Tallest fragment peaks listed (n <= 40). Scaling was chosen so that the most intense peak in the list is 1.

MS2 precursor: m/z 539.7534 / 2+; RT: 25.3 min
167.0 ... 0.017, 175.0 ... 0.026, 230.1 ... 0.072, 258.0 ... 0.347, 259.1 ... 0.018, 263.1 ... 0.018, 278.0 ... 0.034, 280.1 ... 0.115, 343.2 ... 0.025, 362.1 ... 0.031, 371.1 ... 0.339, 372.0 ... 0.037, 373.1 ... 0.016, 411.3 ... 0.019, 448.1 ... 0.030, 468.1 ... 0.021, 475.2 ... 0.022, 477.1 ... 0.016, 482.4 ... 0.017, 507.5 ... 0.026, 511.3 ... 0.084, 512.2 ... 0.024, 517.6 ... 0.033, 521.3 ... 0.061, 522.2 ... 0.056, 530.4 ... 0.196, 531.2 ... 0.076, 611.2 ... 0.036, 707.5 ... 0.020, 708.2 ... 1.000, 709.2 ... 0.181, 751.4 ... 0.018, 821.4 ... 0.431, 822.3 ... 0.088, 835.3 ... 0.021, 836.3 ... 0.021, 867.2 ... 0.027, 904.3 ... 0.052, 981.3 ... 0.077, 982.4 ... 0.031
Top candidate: PC[Carbamidomethyl]LPYSADR
Reliability: 99%
PTMs: carbamidomethylation on C2; Chemical formula: C46H71N13O15S; Mass error: +0.8 ppm; Neutral mass: 1077.492 Da; Residues whose order the peaks leave open: S6-D8
What each peak is:
175.0 → y1
230.1 → a2
258.0 → b2
371.1 → b3
372.0 → b3 M+1
448.1 → y4
468.1 → b4
530.4 → prec-H2O 2+
611.2 → y5
708.2 → y6
709.2 → y6 M+1
821.4 → y7
822.3 → y7 M+1
904.3 → b8
981.3 → y8
982.4 → y8 M+1

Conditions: Conditions of this sample: run type: standard; material: synthetic tryptic peptide pool. These are CID spectra acquired on Orbitrap Fusion ETD. Fragment tolerance: 0.5 m/z. Material: synthetic peptides.